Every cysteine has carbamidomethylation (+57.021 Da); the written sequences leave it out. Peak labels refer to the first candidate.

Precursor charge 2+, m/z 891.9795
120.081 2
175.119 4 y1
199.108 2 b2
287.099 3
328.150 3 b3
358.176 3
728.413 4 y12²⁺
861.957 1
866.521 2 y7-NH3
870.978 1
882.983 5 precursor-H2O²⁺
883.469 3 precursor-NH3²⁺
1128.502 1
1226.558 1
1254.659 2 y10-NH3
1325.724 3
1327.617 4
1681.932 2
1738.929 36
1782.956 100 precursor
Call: TPELACEVTLQPLRR
Assignment confidence: 0.90
PTMs: only the fixed ones
Chemical formula: C76H131N23O24S
Monoisotopic mass: 1781.9458 Da
Precursor error: -0.8 ppm
Intensity explained: 69%
Backbone bonds with an ion: 3 of 14
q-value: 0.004
Neutral mass: 1781.944 Da

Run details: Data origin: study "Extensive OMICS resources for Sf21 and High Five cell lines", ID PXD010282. Species listed for the study: Spodoptera frugiperda and Trichoplusia ni. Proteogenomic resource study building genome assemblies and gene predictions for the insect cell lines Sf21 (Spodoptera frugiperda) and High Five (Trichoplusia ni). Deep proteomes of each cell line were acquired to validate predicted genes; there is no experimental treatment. Sample conditions: strain: High Five; material: cells; extract: tryptic peptides, high pH reversed-phase prefractionated; method: MaxQuant Andromeda peak list, HCD FTMS. Enzyme used for proteolysis: trypsin. Fragment peaks have been charge-reduced to 1+ wherever their charge could be determined.